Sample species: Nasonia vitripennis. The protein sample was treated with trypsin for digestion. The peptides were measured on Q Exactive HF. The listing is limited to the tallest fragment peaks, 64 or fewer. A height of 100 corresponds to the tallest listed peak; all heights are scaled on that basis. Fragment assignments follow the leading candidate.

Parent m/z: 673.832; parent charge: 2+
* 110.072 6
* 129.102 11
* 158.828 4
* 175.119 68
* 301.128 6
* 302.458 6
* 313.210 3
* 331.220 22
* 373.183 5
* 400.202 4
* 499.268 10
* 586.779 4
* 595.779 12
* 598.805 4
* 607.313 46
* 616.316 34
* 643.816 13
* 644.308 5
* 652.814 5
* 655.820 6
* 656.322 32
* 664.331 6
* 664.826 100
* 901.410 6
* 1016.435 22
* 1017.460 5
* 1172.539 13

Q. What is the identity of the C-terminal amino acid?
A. R, that is, arginine.

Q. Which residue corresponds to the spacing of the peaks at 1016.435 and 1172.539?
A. The distance between the peaks is 156.104, which fits the residue mass of arginine (R), 156.101.

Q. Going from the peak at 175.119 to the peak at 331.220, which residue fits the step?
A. The two peaks differ by 156.101; this matches arginine (R), residue mass 156.101.

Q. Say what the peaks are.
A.
175.12	y1
331.22	y2
616.32	y10^2+
373.18	b3
901.41	b8
1016.44	b9
1172.54	b10
586.78	b10^2+
313.21	y2-H2O
607.31	y10-H2O^2+
664.83	prec-H2O^2+

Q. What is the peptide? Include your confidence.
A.
  DTRPGPYNDRR (confidence 98%)

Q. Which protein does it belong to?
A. RRM domain-containing protein (A0A7M7QR68), residues 111 to 121; the same sequence is also encoded elsewhere (other genes: 11).

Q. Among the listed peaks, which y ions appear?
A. y1, y2 and y10.

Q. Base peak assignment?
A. The m/z 664.826 peak is prec-H2O^2+, meaning the whole peptide after loss of water.